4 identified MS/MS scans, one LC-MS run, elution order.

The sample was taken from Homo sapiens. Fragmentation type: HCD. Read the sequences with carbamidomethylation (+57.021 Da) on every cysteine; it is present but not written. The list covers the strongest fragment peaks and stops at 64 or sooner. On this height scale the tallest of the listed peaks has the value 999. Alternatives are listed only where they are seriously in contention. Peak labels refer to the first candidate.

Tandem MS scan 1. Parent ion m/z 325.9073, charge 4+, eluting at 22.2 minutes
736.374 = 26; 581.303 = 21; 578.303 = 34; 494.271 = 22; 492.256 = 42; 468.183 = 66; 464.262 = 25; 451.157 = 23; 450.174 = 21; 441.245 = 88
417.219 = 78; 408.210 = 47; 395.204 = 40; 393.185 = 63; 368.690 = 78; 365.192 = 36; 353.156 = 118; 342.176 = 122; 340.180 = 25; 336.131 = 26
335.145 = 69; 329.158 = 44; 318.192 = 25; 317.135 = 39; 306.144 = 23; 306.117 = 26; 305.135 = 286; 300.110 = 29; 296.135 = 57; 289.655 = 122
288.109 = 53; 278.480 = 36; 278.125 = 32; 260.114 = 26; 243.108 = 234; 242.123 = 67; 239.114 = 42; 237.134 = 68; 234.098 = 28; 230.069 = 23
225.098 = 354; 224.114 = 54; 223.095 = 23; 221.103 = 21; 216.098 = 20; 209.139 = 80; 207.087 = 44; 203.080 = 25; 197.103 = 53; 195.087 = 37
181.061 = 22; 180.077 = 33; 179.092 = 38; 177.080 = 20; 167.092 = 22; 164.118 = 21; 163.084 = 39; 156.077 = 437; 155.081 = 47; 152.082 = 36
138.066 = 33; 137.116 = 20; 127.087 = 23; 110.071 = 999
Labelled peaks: 156.077 [y1], 243.108 [y2], 342.176 [y3], 441.245 [y4], 578.303 [y5], 289.655 [y5 2+], 340.180 [y6 2+], 736.374 [y7], 368.690 [y7 2+], 417.219 [y8 2+], 278.480 [y8 3+], 225.098 [b2], 353.156 [b3], 177.080 [b3 2+], 468.183 [b4], 138.066 [y1-H2O], 408.210 [y8-H2O 2+], 207.087 [b2-H2O], 335.145 [b3-H2O], 336.131 [b3-NH3], 450.174 [b4-H2O], 451.157 [b4-NH3], 197.103 [a2], 127.087 [int PG-CO], 155.081 [int PG], 209.139 [int HV-CO], 216.098 [int SQ], 221.103 [int TH-H2O], 237.134 [int HV], 239.114 [int TH], 278.125 [int GTH-H2O], 296.135 [int GTH], 393.185 [int PGTH], 395.204 [int GTHV], 492.256 [int PGTHV], 110.071 [imm(H)]
Sequence: HSQDPGTHVVSH
P(correct): 99%

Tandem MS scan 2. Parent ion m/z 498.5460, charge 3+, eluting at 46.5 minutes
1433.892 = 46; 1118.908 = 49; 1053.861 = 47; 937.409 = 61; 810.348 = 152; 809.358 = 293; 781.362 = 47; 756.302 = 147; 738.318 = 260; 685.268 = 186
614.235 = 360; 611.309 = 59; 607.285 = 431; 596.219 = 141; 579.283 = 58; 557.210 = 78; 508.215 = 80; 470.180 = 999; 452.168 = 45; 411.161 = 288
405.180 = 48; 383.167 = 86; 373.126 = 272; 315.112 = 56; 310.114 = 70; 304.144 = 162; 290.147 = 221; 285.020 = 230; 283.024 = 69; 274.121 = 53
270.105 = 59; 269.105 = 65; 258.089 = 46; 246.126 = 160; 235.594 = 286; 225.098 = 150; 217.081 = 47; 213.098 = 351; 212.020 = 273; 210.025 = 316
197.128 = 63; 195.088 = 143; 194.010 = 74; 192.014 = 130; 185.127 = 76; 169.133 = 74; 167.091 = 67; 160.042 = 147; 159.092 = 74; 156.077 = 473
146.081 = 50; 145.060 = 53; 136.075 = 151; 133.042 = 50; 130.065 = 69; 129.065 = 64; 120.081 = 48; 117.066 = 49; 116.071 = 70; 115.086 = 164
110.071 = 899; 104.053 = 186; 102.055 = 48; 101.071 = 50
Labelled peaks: 156.077 [y1], 213.098 [y2], 373.126 [y3], 470.180 [y4], 235.594 [y4 2+], 557.210 [y5], 614.235 [y6], 685.268 [y7], 756.302 [y8], 217.081 [b2], 411.161 [b4], 508.215 [b5], 607.285 [b6], 304.144 [b6 2+], 738.318 [b7], 809.358 [b8], 405.180 [b8 2+], 937.409 [b10], 195.088 [y2-H2O], 452.168 [y4-H2O], 270.105 [y5-H2O 2+], 596.219 [y6-H2O], 383.167 [a4], 579.283 [a6], 781.362 [a8], 101.071 [int AG-CO], 117.066 [int GS-CO], 129.065 [int AG], 145.060 [int GS], 169.133 [int PV-CO], 197.128 [int PV], 258.089 [int PC], 274.121 [int MAA], 310.114 [int DGH], 315.112 [int PCG], 104.053 [imm(M)], 110.071 [imm(H)], 133.042 [imm(C(cam))]
Sequence: TDGHPVMAAGSPCGH
P(correct): 99%

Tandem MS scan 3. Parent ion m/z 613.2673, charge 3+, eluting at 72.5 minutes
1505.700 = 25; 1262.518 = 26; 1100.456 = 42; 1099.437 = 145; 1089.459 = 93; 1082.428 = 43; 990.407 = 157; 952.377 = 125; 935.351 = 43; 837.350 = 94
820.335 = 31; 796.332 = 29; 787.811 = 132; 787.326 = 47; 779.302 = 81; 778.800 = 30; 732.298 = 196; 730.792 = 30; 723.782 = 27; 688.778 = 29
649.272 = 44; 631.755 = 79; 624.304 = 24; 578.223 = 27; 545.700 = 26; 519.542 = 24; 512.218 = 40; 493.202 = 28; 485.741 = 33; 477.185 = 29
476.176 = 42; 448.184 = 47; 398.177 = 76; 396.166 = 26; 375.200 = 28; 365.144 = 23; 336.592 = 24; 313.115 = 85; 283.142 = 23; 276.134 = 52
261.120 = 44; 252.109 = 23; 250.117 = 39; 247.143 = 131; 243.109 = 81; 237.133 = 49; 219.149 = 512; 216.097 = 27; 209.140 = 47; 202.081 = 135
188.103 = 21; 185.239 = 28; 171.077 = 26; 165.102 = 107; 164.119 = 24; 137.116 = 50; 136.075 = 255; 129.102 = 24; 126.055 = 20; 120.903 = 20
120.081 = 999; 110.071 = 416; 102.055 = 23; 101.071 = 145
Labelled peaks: 261.120 [y2], 398.177 [y3], 512.218 [y4], 649.272 [y5], 837.350 [y7], 952.377 [y8], 1099.437 [y9], 1262.518 [y10], 631.755 [y10 2+], 688.778 [y11 2+], 732.298 [y12 2+], 796.332 [y13 2+], 247.143 [b2], 375.200 [b3], 243.109 [y2-H2O], 820.335 [y7-NH3], 935.351 [y8-NH3], 1082.428 [y9-NH3], 723.782 [y12-NH3 2+], 787.326 [y13-H2O 2+], 787.811 [y13-NH3 2+], 219.149 [a2], 188.103 [int QS-CO], 202.081 [int SN], 216.097 [int QS], 252.109 [int HN], 276.134 [int FQ], 365.144 [int SNY], 493.202 [int QSNY], 101.071 [imm(Q)], 110.071 [imm(H)], 120.081 [imm(F)], 136.075 [imm(Y)]
Sequence: VFQSNYFDSTHNHQN
P(correct): 99%

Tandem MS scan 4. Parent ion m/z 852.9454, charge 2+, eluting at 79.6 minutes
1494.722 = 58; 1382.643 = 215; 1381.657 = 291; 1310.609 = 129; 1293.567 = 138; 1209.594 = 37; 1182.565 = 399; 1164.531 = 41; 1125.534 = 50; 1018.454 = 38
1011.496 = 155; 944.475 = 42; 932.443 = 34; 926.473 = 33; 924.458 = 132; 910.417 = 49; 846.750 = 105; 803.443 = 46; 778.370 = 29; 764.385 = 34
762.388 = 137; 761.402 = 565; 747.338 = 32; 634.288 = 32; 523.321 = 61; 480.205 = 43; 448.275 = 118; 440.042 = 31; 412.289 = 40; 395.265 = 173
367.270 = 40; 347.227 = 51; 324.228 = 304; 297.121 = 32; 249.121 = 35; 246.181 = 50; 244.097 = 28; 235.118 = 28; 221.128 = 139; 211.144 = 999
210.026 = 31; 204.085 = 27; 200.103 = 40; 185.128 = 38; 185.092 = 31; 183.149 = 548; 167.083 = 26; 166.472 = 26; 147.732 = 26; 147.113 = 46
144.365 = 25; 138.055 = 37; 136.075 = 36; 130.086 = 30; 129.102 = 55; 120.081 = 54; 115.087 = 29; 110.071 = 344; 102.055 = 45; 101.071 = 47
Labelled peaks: 147.113 [y1], 246.181 [y2], 347.227 [y3], 448.275 [y4], 761.402 [y7], 924.458 [y8], 1011.496 [y9], 1125.534 [y10], 1182.565 [y11], 1310.609 [y12], 1381.657 [y13], 1494.722 [y14], 211.144 [b2], 324.228 [b3], 395.265 [b4], 523.321 [b5], 944.475 [b9], 129.102 [y1-H2O], 130.086 [y1-NH3], 764.385 [b8-NH3], 926.473 [b9-H2O], 183.149 [a2], 367.270 [a4], 167.083 [int PS-H2O], 185.092 [int PS], 185.128 [int IA], 200.103 [int AQ], 101.071 [imm(Q)], 102.055 [imm(E)], 136.075 [imm(Y)]
Sequence: PLIAQGNSYPSETTVK
P(correct): 99%